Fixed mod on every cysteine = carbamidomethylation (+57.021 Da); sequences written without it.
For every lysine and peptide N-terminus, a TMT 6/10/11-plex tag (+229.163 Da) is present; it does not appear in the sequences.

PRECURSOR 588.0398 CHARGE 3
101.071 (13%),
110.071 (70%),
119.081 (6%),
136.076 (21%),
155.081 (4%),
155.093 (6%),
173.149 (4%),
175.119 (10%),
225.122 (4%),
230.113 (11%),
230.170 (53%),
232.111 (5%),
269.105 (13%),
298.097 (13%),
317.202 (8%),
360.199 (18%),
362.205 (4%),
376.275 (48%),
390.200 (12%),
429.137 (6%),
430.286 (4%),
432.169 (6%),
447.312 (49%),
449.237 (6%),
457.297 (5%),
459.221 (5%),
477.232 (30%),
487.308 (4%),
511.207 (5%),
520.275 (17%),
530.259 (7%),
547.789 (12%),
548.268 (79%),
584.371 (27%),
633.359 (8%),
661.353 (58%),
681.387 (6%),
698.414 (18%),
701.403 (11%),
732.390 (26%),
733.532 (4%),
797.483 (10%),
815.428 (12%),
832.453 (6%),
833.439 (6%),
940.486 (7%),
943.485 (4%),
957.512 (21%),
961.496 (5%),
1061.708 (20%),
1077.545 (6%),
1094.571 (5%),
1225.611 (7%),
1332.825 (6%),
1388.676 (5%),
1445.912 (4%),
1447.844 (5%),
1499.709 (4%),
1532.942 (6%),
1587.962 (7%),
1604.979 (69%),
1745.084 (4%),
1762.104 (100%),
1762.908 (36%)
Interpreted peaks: 101.071 Q immonium | 230.170 whole tag | 317.202 b_1 | 376.275 y_1 | 430.286 b_2 | 487.308 b_3 | 701.403 b_5 | 733.532 y_2 | 1061.708 y_5 | 1332.825 y_8 | 1445.912 y_9 | 1762.104 prec
Hits:
1. SLGVDSQIKK (fairly high)
Mass error: +0.4 ppm | Intensity explained: 26% | Bonds covered: 6 of 9 | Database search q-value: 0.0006 | Source protein: Phospholipase A-2-activating protein (PLAA, Q9Y263) | Residues: 765-774 | Measured neutral mass: 1761.098 Da

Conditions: The sample was taken from Homo sapiens. Experimental condition: material: esophageal biopsy; multiplexed: Barrett's esophagus, paired adjacent normal and non-Barrett's control biopsies. The protease used was trypsin. Data acquired on Q Exactive HF-X. The peak lists were processed by MaxQuant, which moves fragments of known charge to their 1+ m/z.